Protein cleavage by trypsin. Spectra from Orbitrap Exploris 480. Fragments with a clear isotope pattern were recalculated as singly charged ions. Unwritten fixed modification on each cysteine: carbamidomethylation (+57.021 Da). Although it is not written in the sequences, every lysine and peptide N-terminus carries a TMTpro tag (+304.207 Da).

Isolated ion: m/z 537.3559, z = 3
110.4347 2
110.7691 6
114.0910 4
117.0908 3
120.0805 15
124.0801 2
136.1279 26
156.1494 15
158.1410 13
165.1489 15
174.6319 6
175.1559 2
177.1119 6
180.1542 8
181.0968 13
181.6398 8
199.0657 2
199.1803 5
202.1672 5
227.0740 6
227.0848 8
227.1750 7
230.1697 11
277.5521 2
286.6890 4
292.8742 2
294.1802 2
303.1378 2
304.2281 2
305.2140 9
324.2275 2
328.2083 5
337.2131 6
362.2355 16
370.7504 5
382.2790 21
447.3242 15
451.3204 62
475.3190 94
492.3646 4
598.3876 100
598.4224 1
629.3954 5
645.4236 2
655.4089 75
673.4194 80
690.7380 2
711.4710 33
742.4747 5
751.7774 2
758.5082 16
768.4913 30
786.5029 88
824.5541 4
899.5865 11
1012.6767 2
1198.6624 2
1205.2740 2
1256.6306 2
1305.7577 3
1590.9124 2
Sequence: GIPTLILFK (99%)
Formula: C66[13C]14H134N12[15N]4O17
Calculated mass: 1609.0464 Da
Cleavages seen: 7 of 8
Measured neutral mass: 1609.046 Da
Order not shown by the fragments: P3-T4
Assignments:
451.3204: y1
598.3876: y2
711.4710: y3
824.5541: y4
362.2355: b1
475.3190: b2
673.4194: b4
786.5029: b5
899.5865: b6
1012.6767: b7
655.4089: b4-H2O
768.4913: b5-H2O
447.3242: a2
645.4236: a4
758.5082: a5
199.1803: internal LI-CO
227.1750: internal LI
120.0805: Imm-F
305.2140: cleaved tag